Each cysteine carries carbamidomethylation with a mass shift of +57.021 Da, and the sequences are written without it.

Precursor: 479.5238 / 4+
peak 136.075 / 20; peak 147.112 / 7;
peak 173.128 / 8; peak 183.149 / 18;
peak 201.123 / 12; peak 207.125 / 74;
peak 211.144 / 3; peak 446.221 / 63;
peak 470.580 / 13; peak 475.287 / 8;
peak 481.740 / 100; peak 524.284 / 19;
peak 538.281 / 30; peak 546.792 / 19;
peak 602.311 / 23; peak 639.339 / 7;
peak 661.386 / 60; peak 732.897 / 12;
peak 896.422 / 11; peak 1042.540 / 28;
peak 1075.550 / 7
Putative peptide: LSELAKVEGDVISVQSLK
How sure: 90%
Chemical formula: C84H147N21O29
Theoretical neutral mass: 1914.0674 Da
Precursor mass error: -0.7 ppm
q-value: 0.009
From protein: Large ribosomal subunit protein uL15 (rplO, Q88QL6)
Residues: 79-96
Organism: Pseudomonas putida
Measured neutral mass: 1914.066 Da
Annotated peaks: 147.112 is y1, 173.128 is a2, 201.123 is b2, 475.287 is y4, 661.386 is y6, 1042.540 is b10

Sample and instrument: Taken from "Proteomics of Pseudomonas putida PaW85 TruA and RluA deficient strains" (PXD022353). This one is from Pseudomonas putida KT2440. The sample: strain: PaW85 (KT2440 isogenic); material: whole cells; genotype: rluA deletion; medium: M9 glucose + casamino acids; time: mid-log phase. Proteins were proteolysed with trypsin. Data were collected on LTQ Orbitrap XL.